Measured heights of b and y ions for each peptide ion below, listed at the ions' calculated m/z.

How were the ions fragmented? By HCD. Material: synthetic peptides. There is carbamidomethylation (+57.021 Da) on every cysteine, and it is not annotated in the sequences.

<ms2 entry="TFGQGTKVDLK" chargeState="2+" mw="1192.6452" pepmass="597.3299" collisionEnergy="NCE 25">
<peaks>
  <ion moz="147.113" rel="16" annotation="y1"/>
  <ion moz="249.123" rel="28" annotation="b2"/>
  <ion moz="260.197" rel="100" annotation="y2"/>
  <ion moz="306.145" rel="6" annotation="b3"/>
  <ion moz="375.224" rel="6" annotation="y3"/>
  <ion moz="434.203" rel="5" annotation="b4"/>
  <ion moz="444.761" rel="4" annotation="y8++"/>
  <ion moz="467.735" rel="1" annotation="b9++"/>
  <ion moz="473.272" rel="56" annotation="y9++"/>
  <ion moz="474.292" rel="4" annotation="y4"/>
  <ion moz="491.225" rel="1" annotation="b5"/>
  <ion moz="524.277" rel="1" annotation="b10++"/>
  <ion moz="546.806" rel="22" annotation="y10++"/>
  <ion moz="592.273" rel="1" annotation="b6"/>
  <ion moz="602.387" rel="4" annotation="y5"/>
  <ion moz="703.435" rel="4" annotation="y6"/>
  <ion moz="720.367" rel="2" annotation="b7"/>
  <ion moz="760.456" rel="27" annotation="y7"/>
  <ion moz="819.436" rel="6" annotation="b8"/>
  <ion moz="888.515" rel="5" annotation="y8"/>
  <ion moz="934.463" rel="87" annotation="b9"/>
  <ion moz="945.536" rel="56" annotation="y9"/>
  <ion moz="1047.547" rel="13" annotation="b10"/>
  <ion moz="1092.605" rel="1" annotation="y10"/>
</peaks>
</ms2>

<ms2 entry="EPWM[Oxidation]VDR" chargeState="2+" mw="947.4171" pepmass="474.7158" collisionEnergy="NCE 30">
<peaks>
  <ion moz="175.119" rel="48" annotation="y1"/>
  <ion moz="227.103" rel="3" annotation="b2"/>
  <ion moz="268.628" rel="1" annotation="y4++"/>
  <ion moz="290.146" rel="63" annotation="y2"/>
  <ion moz="361.668" rel="31" annotation="y5++"/>
  <ion moz="389.214" rel="100" annotation="y3"/>
  <ion moz="410.195" rel="33" annotation="y6++"/>
  <ion moz="536.250" rel="94" annotation="y4"/>
  <ion moz="722.329" rel="68" annotation="y5"/>
  <ion moz="819.382" rel="1" annotation="y6"/>
</peaks>
</ms2>

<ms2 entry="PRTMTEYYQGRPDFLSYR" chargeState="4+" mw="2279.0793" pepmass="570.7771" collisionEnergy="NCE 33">
<peaks>
  <ion moz="175.119" rel="26" annotation="y1"/>
  <ion moz="243.628" rel="3" annotation="b4++"/>
  <ion moz="254.161" rel="7" annotation="b2"/>
  <ion moz="294.152" rel="5" annotation="b5++"/>
  <ion moz="338.182" rel="6" annotation="y2"/>
  <ion moz="355.209" rel="6" annotation="b3"/>
  <ion moz="358.673" rel="7" annotation="b6++"/>
  <ion moz="425.214" rel="14" annotation="y3"/>
  <ion moz="440.205" rel="3" annotation="b7++"/>
  <ion moz="449.227" rel="3" annotation="y7++"/>
  <ion moz="486.249" rel="17" annotation="b4"/>
  <ion moz="538.298" rel="6" annotation="y4"/>
  <ion moz="555.788" rel="59" annotation="y9++"/>
  <ion moz="587.297" rel="20" annotation="b5"/>
  <ion moz="619.817" rel="95" annotation="y10++"/>
  <ion moz="648.309" rel="6" annotation="b16+++"/>
  <ion moz="685.367" rel="26" annotation="y5"/>
  <ion moz="692.327" rel="7" annotation="b11++"/>
  <ion moz="701.349" rel="100" annotation="y11++"/>
  <ion moz="716.340" rel="76" annotation="b6"/>
  <ion moz="782.881" rel="34" annotation="y12++"/>
  <ion moz="798.367" rel="12" annotation="b13++"/>
  <ion moz="800.394" rel="8" annotation="y6"/>
  <ion moz="847.402" rel="7" annotation="y13++"/>
  <ion moz="879.403" rel="30" annotation="b7"/>
  <ion moz="897.446" rel="17" annotation="y7"/>
</peaks>
</ms2>

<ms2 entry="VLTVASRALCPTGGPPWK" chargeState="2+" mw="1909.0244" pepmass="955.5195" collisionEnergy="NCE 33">
<peaks>
  <ion moz="147.113" rel="18" annotation="y1"/>
  <ion moz="213.160" rel="15" annotation="b2"/>
  <ion moz="314.207" rel="16" annotation="b3"/>
  <ion moz="430.245" rel="25" annotation="y3"/>
  <ion moz="527.298" rel="100" annotation="y4"/>
  <ion moz="584.319" rel="27" annotation="y5"/>
  <ion moz="641.341" rel="31" annotation="y6"/>
  <ion moz="692.374" rel="14" annotation="b14++"/>
  <ion moz="727.446" rel="16" annotation="b7"/>
  <ion moz="742.388" rel="5" annotation="y7"/>
  <ion moz="749.385" rel="5" annotation="y14++"/>
  <ion moz="798.483" rel="5" annotation="b8"/>
  <ion moz="798.919" rel="7" annotation="y15++"/>
  <ion moz="839.441" rel="69" annotation="y8"/>
  <ion moz="849.443" rel="36" annotation="y16++"/>
  <ion moz="905.985" rel="5" annotation="y17++"/>
  <ion moz="911.567" rel="39" annotation="b9"/>
  <ion moz="999.472" rel="30" annotation="y9"/>
  <ion moz="1071.598" rel="65" annotation="b10"/>
  <ion moz="1183.593" rel="5" annotation="y11"/>
  <ion moz="1269.698" rel="15" annotation="b12"/>
  <ion moz="1326.720" rel="17" annotation="b13"/>
  <ion moz="1339.694" rel="15" annotation="y12"/>
  <ion moz="1383.741" rel="93" annotation="b14"/>
  <ion moz="1426.726" rel="6" annotation="y13"/>
  <ion moz="1480.794" rel="5" annotation="b15"/>
</peaks>
</ms2>

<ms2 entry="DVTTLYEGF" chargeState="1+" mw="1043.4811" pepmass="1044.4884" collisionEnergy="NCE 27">
<peaks>
  <ion moz="166.086" rel="7" annotation="y1"/>
  <ion moz="215.103" rel="41" annotation="b2"/>
  <ion moz="223.108" rel="13" annotation="y2"/>
  <ion moz="316.150" rel="31" annotation="b3"/>
  <ion moz="352.150" rel="22" annotation="y3"/>
  <ion moz="417.198" rel="73" annotation="b4"/>
  <ion moz="515.214" rel="52" annotation="y4"/>
  <ion moz="530.282" rel="100" annotation="b5"/>
  <ion moz="628.298" rel="22" annotation="y5"/>
  <ion moz="693.345" rel="57" annotation="b6"/>
  <ion moz="729.345" rel="12" annotation="y6"/>
  <ion moz="822.388" rel="27" annotation="b7"/>
  <ion moz="830.393" rel="6" annotation="y7"/>
  <ion moz="879.409" rel="10" annotation="b8"/>
</peaks>
</ms2>

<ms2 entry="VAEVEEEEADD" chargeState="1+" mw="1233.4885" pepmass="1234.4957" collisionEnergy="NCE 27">
<peaks>
  <ion moz="171.113" rel="10" annotation="b2"/>
  <ion moz="249.072" rel="4" annotation="y2"/>
  <ion moz="300.155" rel="57" annotation="b3"/>
  <ion moz="320.109" rel="3" annotation="y3"/>
  <ion moz="399.224" rel="32" annotation="b4"/>
  <ion moz="449.151" rel="8" annotation="y4"/>
  <ion moz="528.266" rel="56" annotation="b5"/>
  <ion moz="578.194" rel="9" annotation="y5"/>
  <ion moz="657.309" rel="79" annotation="b6"/>
  <ion moz="707.237" rel="23" annotation="y6"/>
  <ion moz="786.352" rel="100" annotation="b7"/>
  <ion moz="836.279" rel="19" annotation="y7"/>
  <ion moz="915.394" rel="98" annotation="b8"/>
  <ion moz="935.348" rel="9" annotation="y8"/>
  <ion moz="986.431" rel="72" annotation="b9"/>
  <ion moz="1064.390" rel="6" annotation="y9"/>
  <ion moz="1101.458" rel="44" annotation="b10"/>
</peaks>
</ms2>

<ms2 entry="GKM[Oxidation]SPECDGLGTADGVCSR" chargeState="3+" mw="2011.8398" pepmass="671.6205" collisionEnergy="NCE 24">
<peaks>
  <ion moz="175.119" rel="10" annotation="y1"/>
  <ion moz="186.124" rel="15" annotation="b2"/>
  <ion moz="420.191" rel="17" annotation="b4"/>
  <ion moz="422.182" rel="37" annotation="y3"/>
  <ion moz="433.195" rel="10" annotation="y8++"/>
  <ion moz="461.176" rel="8" annotation="b8++"/>
  <ion moz="461.706" rel="18" annotation="y9++"/>
  <ion moz="521.250" rel="13" annotation="y4"/>
  <ion moz="546.228" rel="28" annotation="b10++"/>
  <ion moz="574.739" rel="15" annotation="b11++"/>
  <ion moz="578.271" rel="60" annotation="y5"/>
  <ion moz="625.263" rel="30" annotation="b12++"/>
  <ion moz="646.286" rel="15" annotation="b6"/>
  <ion moz="660.782" rel="24" annotation="b13++"/>
  <ion moz="684.288" rel="10" annotation="y13++"/>
  <ion moz="693.298" rel="100" annotation="y6"/>
  <ion moz="718.295" rel="10" annotation="b14++"/>
  <ion moz="764.336" rel="83" annotation="y7"/>
  <ion moz="797.335" rel="33" annotation="y15++"/>
  <ion moz="806.317" rel="11" annotation="b7"/>
  <ion moz="840.851" rel="76" annotation="y16++"/>
  <ion moz="865.383" rel="40" annotation="y8"/>
  <ion moz="921.344" rel="15" annotation="b8"/>
  <ion moz="978.366" rel="25" annotation="b9"/>
  <ion moz="1091.450" rel="32" annotation="b10"/>
  <ion moz="1148.471" rel="12" annotation="b11"/>
</peaks>
</ms2>

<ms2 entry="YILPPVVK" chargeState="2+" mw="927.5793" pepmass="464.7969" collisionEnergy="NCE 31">
<peaks>
  <ion moz="147.113" rel="5" annotation="y1"/>
  <ion moz="246.181" rel="5" annotation="y2"/>
  <ion moz="270.181" rel="8" annotation="y5++"/>
  <ion moz="277.155" rel="41" annotation="b2"/>
  <ion moz="326.723" rel="3" annotation="y6++"/>
  <ion moz="390.239" rel="2" annotation="b3"/>
  <ion moz="442.302" rel="20" annotation="y4"/>
  <ion moz="539.355" rel="100" annotation="y5"/>
  <ion moz="652.439" rel="80" annotation="y6"/>
  <ion moz="683.413" rel="1" annotation="b6"/>
  <ion moz="765.523" rel="8" annotation="y7"/>
</peaks>
</ms2>

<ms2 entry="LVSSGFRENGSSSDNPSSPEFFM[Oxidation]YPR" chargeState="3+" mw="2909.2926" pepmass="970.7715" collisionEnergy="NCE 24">
<peaks>
  <ion moz="175.119" rel="10" annotation="y1"/>
  <ion moz="213.160" rel="11" annotation="b2"/>
  <ion moz="272.172" rel="15" annotation="y2"/>
  <ion moz="435.235" rel="11" annotation="y3"/>
  <ion moz="551.755" rel="46" annotation="y8++"/>
  <ion moz="582.270" rel="8" annotation="y4"/>
  <ion moz="591.314" rel="6" annotation="b6"/>
  <ion moz="595.271" rel="10" annotation="y9++"/>
  <ion moz="687.313" rel="52" annotation="y11++"/>
  <ion moz="729.339" rel="17" annotation="y5"/>
  <ion moz="769.348" rel="10" annotation="b15++"/>
  <ion moz="861.390" rel="12" annotation="b17++"/>
  <ion moz="876.407" rel="18" annotation="y6"/>
  <ion moz="904.906" rel="6" annotation="b18++"/>
  <ion moz="953.432" rel="25" annotation="b19++"/>
  <ion moz="1005.450" rel="8" annotation="y7"/>
  <ion moz="1102.503" rel="100" annotation="y8"/>
  <ion moz="1134.554" rel="10" annotation="b11"/>
  <ion moz="1189.535" rel="27" annotation="y9"/>
  <ion moz="1221.586" rel="8" annotation="b12"/>
  <ion moz="1276.567" rel="13" annotation="y10"/>
  <ion moz="1349.577" rel="22" annotation="y24++"/>
  <ion moz="1373.620" rel="28" annotation="y11"/>
  <ion moz="1423.645" rel="12" annotation="b14"/>
  <ion moz="1537.688" rel="31" annotation="b15"/>
</peaks>
</ms2>

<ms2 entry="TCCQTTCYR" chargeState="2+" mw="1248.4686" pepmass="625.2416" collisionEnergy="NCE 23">
<peaks>
  <ion moz="175.119" rel="13" annotation="y1"/>
  <ion moz="262.086" rel="79" annotation="b2"/>
  <ion moz="338.182" rel="13" annotation="y2"/>
  <ion moz="422.116" rel="17" annotation="b3"/>
  <ion moz="494.702" rel="25" annotation="y7++"/>
  <ion moz="498.213" rel="15" annotation="y3"/>
  <ion moz="550.175" rel="10" annotation="b4"/>
  <ion moz="574.718" rel="34" annotation="y8++"/>
  <ion moz="599.261" rel="25" annotation="y4"/>
  <ion moz="651.223" rel="9" annotation="b5"/>
  <ion moz="700.308" rel="36" annotation="y5"/>
  <ion moz="828.367" rel="38" annotation="y6"/>
  <ion moz="988.398" rel="100" annotation="y7"/>
</peaks>
</ms2>

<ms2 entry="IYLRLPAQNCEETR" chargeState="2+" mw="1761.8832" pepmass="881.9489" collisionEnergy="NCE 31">
<peaks>
  <ion moz="175.119" rel="36" annotation="y1"/>
  <ion moz="276.167" rel="100" annotation="y2"/>
  <ion moz="277.155" rel="39" annotation="b2"/>
  <ion moz="390.239" rel="7" annotation="b3"/>
  <ion moz="405.209" rel="23" annotation="y3"/>
  <ion moz="534.252" rel="5" annotation="y4"/>
  <ion moz="546.340" rel="46" annotation="b4"/>
  <ion moz="552.741" rel="6" annotation="y9++"/>
  <ion moz="609.283" rel="6" annotation="y10++"/>
  <ion moz="659.424" rel="25" annotation="b5"/>
  <ion moz="687.333" rel="8" annotation="y11++"/>
  <ion moz="694.282" rel="6" annotation="y5"/>
  <ion moz="743.875" rel="13" annotation="y12++"/>
  <ion moz="744.369" rel="7" annotation="b12++"/>
  <ion moz="808.325" rel="6" annotation="y6"/>
  <ion moz="825.407" rel="5" annotation="y13++"/>
  <ion moz="827.514" rel="8" annotation="b7"/>
  <ion moz="936.384" rel="7" annotation="y7"/>
  <ion moz="955.572" rel="14" annotation="b8"/>
  <ion moz="1007.421" rel="9" annotation="y8"/>
  <ion moz="1069.615" rel="9" annotation="b9"/>
  <ion moz="1104.474" rel="96" annotation="y9"/>
  <ion moz="1217.558" rel="41" annotation="y10"/>
  <ion moz="1229.646" rel="3" annotation="b10"/>
  <ion moz="1358.688" rel="16" annotation="b11"/>
  <ion moz="1487.731" rel="43" annotation="b12"/>
  <ion moz="1588.779" rel="9" annotation="b13"/>
</peaks>
</ms2>

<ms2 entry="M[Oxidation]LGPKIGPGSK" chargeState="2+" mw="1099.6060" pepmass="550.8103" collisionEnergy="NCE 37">
<peaks>
  <ion moz="147.113" rel="28" annotation="y1"/>
  <ion moz="234.145" rel="22" annotation="y2"/>
  <ion moz="261.127" rel="46" annotation="b2"/>
  <ion moz="291.166" rel="10" annotation="y3"/>
  <ion moz="318.148" rel="16" annotation="b3"/>
  <ion moz="343.713" rel="2" annotation="y7++"/>
  <ion moz="388.219" rel="43" annotation="y4"/>
  <ion moz="392.240" rel="17" annotation="y8++"/>
  <ion moz="420.751" rel="49" annotation="y9++"/>
  <ion moz="434.241" rel="6" annotation="b9++"/>
  <ion moz="445.241" rel="100" annotation="y5"/>
  <ion moz="477.293" rel="22" annotation="y10++"/>
  <ion moz="543.296" rel="4" annotation="b5"/>
  <ion moz="558.325" rel="51" annotation="y6"/>
  <ion moz="656.380" rel="5" annotation="b6"/>
  <ion moz="686.420" rel="16" annotation="y7"/>
  <ion moz="713.401" rel="7" annotation="b7"/>
  <ion moz="783.472" rel="50" annotation="y8"/>
  <ion moz="840.494" rel="98" annotation="y9"/>
  <ion moz="867.476" rel="2" annotation="b9"/>
  <ion moz="953.578" rel="9" annotation="y10"/>
</peaks>
</ms2>

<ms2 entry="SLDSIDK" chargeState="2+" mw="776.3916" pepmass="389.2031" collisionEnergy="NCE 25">
<peaks>
  <ion moz="147.113" rel="7" annotation="y1"/>
  <ion moz="201.123" rel="19" annotation="b2"/>
  <ion moz="262.140" rel="15" annotation="y2"/>
  <ion moz="316.150" rel="4" annotation="b3"/>
  <ion moz="345.687" rel="2" annotation="y6++"/>
  <ion moz="375.224" rel="4" annotation="y3"/>
  <ion moz="462.256" rel="15" annotation="y4"/>
  <ion moz="577.283" rel="100" annotation="y5"/>
  <ion moz="631.293" rel="1" annotation="b6"/>
  <ion moz="690.367" rel="6" annotation="y6"/>
</peaks>
</ms2>

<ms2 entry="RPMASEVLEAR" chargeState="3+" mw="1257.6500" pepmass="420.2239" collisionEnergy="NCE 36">
<peaks>
  <ion moz="175.119" rel="62" annotation="y1"/>
  <ion moz="246.156" rel="90" annotation="y2"/>
  <ion moz="254.161" rel="16" annotation="b2"/>
  <ion moz="375.199" rel="77" annotation="y3"/>
  <ion moz="456.239" rel="23" annotation="b4"/>
  <ion moz="488.283" rel="90" annotation="y4"/>
  <ion moz="543.271" rel="38" annotation="b5"/>
  <ion moz="587.351" rel="35" annotation="y5"/>
  <ion moz="672.313" rel="100" annotation="b6"/>
</peaks>
</ms2>